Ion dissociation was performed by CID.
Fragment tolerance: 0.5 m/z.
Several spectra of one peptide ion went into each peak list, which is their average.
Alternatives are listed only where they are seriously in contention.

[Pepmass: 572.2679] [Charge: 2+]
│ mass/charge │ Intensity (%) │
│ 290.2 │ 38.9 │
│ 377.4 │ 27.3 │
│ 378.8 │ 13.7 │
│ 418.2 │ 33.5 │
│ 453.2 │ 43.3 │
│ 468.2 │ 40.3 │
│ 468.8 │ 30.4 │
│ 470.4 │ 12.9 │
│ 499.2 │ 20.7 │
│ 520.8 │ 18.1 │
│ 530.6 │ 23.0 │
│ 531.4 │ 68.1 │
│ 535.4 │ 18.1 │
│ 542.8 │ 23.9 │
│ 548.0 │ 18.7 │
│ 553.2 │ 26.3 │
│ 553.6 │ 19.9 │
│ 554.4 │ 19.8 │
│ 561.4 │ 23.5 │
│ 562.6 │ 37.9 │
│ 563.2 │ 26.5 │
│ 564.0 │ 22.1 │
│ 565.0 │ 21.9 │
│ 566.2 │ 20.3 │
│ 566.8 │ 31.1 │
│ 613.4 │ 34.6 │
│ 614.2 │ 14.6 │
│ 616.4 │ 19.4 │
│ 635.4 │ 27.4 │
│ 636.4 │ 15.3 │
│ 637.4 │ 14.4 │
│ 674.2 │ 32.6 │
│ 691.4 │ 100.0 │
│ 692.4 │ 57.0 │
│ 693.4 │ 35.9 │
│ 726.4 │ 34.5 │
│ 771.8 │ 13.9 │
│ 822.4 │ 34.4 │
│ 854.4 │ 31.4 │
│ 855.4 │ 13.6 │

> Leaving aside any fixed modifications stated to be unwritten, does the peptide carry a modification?
Yes, it has cyclisation to pyroglutamate on Q1 and carbamidomethylation on C5.

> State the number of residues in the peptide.
9 residues long.

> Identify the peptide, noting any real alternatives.
Q[-17.0265]PLMC[+57.0215]LQDR
Confidence in the match: confident, 99%

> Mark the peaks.
ion	m/z
y2	290.2
y3	418.2
y4	531.4
y5	691.4
y6	822.4
y7++	468.2
b4	453.2
b5	613.4
b6	726.4
b7	854.4
precursor-H2O++	563.2
y5 iso1	692.4
b7 iso1	855.4

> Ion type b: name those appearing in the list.
b4, b5, b6 and b7.

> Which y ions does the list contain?
y2, y3, y4, y5, y6 and y7.

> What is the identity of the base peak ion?
Assignment for m/z 691.4: y5, i.e. the last 5 residues (CLQDR), charge 1+.